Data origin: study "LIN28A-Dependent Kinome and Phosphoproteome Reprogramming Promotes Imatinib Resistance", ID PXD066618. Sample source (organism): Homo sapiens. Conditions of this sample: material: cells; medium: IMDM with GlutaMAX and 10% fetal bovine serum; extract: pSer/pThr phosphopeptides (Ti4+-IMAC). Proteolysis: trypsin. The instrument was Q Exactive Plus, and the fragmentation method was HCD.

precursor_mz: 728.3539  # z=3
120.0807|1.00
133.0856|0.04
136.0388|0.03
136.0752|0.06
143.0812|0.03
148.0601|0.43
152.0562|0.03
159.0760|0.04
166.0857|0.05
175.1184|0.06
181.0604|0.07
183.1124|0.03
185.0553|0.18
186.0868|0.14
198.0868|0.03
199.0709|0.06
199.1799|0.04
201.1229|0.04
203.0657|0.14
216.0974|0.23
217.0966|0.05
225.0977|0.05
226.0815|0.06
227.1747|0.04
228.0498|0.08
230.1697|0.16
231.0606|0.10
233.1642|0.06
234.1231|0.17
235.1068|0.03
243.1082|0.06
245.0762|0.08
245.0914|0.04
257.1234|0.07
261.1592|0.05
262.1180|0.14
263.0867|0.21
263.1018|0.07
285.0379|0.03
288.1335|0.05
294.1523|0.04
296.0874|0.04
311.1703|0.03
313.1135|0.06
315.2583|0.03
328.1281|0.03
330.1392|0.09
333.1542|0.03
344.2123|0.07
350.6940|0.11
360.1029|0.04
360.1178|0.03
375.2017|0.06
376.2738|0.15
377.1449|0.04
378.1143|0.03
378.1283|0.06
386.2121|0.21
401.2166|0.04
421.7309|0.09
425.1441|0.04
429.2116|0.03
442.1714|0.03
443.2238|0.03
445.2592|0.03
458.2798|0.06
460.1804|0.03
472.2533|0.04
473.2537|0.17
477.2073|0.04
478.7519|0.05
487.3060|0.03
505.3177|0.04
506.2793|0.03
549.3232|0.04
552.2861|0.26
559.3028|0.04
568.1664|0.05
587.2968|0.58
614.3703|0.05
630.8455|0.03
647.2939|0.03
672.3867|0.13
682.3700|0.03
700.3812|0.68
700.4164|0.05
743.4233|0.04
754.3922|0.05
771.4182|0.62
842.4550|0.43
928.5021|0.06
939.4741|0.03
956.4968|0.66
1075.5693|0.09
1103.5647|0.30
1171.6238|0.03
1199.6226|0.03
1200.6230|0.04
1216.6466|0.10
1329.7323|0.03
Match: (tmt)-NENLAANFLLSQNFDDE
Posterior probability: 0.99
Mods: a TMT 6/10/11-plex tag on the N-terminus | Chemical formula: C92[13C]4H144N23[15N]O34 | Precursor mass error: +0.8 ppm | Backbone bonds with an ion: 13 of 16 | Order not fixed by the main ion series: S11-F14
Ion assignments: 120.0807 imm F, 143.0812 internal AA, 148.0601 y1, 183.1124 internal LS-H2O, 186.0868 internal AN, 198.0868 internal SQ-H2O, 199.1799 internal LL-CO, 201.1229 internal LS, 203.0657 internal DD-CO, 216.0974 internal SQ, 227.1747 internal LL, 230.1697 tag ion, 231.0606 internal DD, 233.1642 internal FL-CO, 234.1231 internal NF-CO, 235.1068 internal FD-CO, 243.1082 internal QN, 245.0762 y2-H2O, 257.1234 internal AAN, 261.1592 internal FL, 262.1180 internal NF, 263.0867 y2, 263.1018 internal FD, 330.1392 internal SQN, 333.1542 internal ANF, 344.2123 b1, 360.1029 y3-H2O, 375.2017 internal NFL, 377.1449 internal NFD, 378.1143 y3, 378.1283 internal FDD, 443.2238 internal LSQN, 445.2592 a2, 473.2537 b2, 477.2073 internal SQNF, 559.3028 a3, 587.2968 b3, 672.3867 a4, 682.3700 b4-H2O, 700.3812 b4, 743.4233 a5, 754.3922 b5-NH3, 771.4182 b5, 842.4550 b6, 928.5021 a7, 939.4741 b7-NH3, 956.4968 b7, 1075.5693 a8, 1103.5647 b8, 1199.6226 b9-NH3, 1200.6230 b9-NH3 isotope, 1216.6466 b9, 1329.7323 b10